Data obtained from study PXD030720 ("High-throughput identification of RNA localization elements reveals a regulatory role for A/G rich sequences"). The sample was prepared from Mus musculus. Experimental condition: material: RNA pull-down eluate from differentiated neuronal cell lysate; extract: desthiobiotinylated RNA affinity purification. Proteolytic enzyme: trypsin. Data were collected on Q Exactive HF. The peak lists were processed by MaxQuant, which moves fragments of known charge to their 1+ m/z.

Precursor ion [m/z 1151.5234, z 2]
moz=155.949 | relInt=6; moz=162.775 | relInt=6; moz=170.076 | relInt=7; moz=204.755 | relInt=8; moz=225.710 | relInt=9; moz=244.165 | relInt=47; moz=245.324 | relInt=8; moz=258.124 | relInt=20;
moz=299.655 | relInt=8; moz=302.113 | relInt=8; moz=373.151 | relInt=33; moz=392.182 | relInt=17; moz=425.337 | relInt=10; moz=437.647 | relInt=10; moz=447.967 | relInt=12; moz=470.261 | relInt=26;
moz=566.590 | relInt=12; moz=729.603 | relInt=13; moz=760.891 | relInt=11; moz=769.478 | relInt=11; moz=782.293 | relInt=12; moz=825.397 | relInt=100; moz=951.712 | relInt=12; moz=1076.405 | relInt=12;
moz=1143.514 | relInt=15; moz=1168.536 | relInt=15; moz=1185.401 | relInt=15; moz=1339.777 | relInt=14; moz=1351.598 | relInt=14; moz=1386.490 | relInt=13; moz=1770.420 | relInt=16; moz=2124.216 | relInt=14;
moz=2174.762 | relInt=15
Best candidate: AWDIDYLQEIDDPEEPEPK
Probability: 90%
Theoretical neutral mass: 2301.0325 Da; Precursor error: -0.1 ppm; Bond coverage: 6 of 18; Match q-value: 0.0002; Protein match: WD repeat-containing protein 3 (Wdr3, Q8BHB4); Precursor neutral mass: 2301.032 Da; Residues whose order the peaks leave open: A1-W2, I4-E9, I10-D12, P13-E15, P16-E17, P18-K19
Assigned peaks:
244.165  y2
470.261  y4
825.397  y7
1168.536  y10
258.124  b2
373.151  b3
302.113  int WD
392.182  int IDY